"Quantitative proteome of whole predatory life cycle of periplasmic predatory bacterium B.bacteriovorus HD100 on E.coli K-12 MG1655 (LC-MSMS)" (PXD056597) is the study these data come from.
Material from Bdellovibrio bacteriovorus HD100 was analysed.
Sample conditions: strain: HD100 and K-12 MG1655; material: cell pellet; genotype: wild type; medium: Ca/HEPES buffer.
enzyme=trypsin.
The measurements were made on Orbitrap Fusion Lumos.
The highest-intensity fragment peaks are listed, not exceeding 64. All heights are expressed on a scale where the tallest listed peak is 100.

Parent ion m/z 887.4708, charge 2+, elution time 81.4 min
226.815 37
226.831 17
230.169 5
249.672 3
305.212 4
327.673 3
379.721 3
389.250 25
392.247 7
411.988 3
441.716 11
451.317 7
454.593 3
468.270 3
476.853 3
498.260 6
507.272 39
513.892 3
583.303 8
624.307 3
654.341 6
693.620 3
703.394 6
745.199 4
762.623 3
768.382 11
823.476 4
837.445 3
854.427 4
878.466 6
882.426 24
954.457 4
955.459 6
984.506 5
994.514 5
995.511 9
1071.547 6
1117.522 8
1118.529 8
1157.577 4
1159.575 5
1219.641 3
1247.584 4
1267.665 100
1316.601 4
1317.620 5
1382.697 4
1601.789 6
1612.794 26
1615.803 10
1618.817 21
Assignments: y3 = 389.250, y7 = 837.445, y8 = 984.506, y9 = 1071.547, y11 = 1267.665, y12 = 1382.697, b1 = 392.247, b2 = 507.272, b4 = 703.394, b7 = 994.514, b8 = 1157.577, precursor-H2O^2+ = 878.466, whole tag = 305.212
Candidate: [TMTpro]-SDPVSFGYLDLTR - 0.99
Modified residues: a TMTpro tag on the N-terminus
Mass error: +0.1 ppm
Intensity explained: 42%
Bonds covered: 8 of 12
Source protein: Cis/trans isomerase (cti, Q6MMH8)
Probably co-isolated: [TMTpro]-YDANNIYLAAQYTQTYNATR [z=3] - b2 = 583.303, y5 = 624.307, b3 = 654.341, b4 = 768.382, b5 = 882.426, y8 = 954.457, b6 = 995.511, y9 = 1117.522